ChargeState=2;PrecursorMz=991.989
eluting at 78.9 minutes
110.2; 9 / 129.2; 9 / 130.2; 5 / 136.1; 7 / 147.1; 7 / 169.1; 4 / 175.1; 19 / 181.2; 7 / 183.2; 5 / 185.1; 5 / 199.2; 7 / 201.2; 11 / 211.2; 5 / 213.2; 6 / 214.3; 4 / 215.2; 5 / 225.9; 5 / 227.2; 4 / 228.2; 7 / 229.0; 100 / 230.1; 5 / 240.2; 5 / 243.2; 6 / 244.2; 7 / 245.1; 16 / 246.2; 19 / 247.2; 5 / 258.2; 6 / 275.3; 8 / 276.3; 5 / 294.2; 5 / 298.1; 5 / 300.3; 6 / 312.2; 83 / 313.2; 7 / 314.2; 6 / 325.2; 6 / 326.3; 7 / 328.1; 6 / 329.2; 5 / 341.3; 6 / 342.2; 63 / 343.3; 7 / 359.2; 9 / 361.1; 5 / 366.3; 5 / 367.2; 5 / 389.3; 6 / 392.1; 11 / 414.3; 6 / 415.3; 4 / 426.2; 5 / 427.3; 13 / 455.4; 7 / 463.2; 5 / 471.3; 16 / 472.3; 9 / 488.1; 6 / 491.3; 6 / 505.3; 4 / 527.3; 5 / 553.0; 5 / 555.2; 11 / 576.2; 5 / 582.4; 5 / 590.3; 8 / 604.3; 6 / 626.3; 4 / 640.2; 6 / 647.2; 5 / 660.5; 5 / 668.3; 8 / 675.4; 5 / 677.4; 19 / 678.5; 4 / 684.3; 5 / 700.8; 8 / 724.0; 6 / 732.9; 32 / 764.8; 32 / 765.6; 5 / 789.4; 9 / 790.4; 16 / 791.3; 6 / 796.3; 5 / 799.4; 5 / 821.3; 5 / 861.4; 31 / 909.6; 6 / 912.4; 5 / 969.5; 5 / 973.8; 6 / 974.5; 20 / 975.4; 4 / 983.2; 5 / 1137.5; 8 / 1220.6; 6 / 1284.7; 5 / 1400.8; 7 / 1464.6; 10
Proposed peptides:
#1 VEILPM(+15.99)M(+15.99)YLALSYDHR | 0.99
Formula: C89H139N21O26S2
Monoisotopic mass: 1981.9642 Da
Matched intensity: 48%
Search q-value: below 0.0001
Observed mass: 1981.963 Da
Order not shown by the fragments: V1-E2, P5-M6, Y13-D14
Ions assigned: H immonium = 110.2, Y immonium = 136.1, y1 = 175.1, a2 = 201.2, b2-H2O = 211.2, b2 = 229.0, y2-H2O = 294.2, y2 = 312.2, b3 = 342.2, y3 or a4 = 427.3, b4 = 455.4, y4 = 590.3, y5 = 677.4, y5 13C = 678.5, y12^2 = 764.8, y6 = 790.4, y6 13C = 791.3, y13^2 = 821.3, y7 = 861.4, y8 = 974.5, y8 13C = 975.4, y9 = 1137.5, y10 = 1284.7

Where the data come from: Origin (species): Salmonella phage SPN3US. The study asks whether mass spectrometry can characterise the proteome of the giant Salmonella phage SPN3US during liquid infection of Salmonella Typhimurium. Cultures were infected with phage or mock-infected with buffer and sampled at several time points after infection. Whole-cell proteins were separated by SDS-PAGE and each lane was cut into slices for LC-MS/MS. Sample details: material: cells; medium: M9CA medium with glucose. Protease used: trypsin. The measurements were made on Orbitrap Fusion Lumos. Fragment tolerance: 0.5 m/z.